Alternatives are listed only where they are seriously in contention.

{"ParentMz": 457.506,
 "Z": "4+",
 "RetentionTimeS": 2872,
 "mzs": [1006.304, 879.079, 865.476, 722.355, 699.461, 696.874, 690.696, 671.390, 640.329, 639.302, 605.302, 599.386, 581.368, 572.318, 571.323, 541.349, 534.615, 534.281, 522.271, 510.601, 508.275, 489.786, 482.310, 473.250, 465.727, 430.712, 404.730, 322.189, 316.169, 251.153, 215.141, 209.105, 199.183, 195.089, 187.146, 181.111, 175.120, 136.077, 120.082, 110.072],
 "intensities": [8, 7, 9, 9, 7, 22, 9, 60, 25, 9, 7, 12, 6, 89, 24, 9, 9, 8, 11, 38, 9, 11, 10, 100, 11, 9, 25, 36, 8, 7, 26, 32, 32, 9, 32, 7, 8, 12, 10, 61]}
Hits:
- LLAHLADDLGHVVPNSR - 99%
Cleavages seen: 11 of 16
Protein's organism: Homo sapiens
Measured neutral mass: 1825.995 Da
Order not shown by the fragments: A6-D8, P14-S16
Assignments:
- y4, 473.25
- y5, 572.32
- imm(H), 110.07
- y6, 671.39
- y14(3+), 510.60
- internal LAH, 322.19
- internal AH, 209.11
- a2, 199.18
- y12(2+), 640.33
- y7(2+), 404.73
- y13(2+), 696.87
- y9(2+), 489.79
- internal GH, 195.09
- y8, 865.48
- y15(3+) 13C, 534.62
- y15(3+), 534.28
- y1, 175.12
- internal AH-CO, 181.11
- internal HL, 251.15

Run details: Source species: Homo sapiens. Fragmentation was carried out by HCD.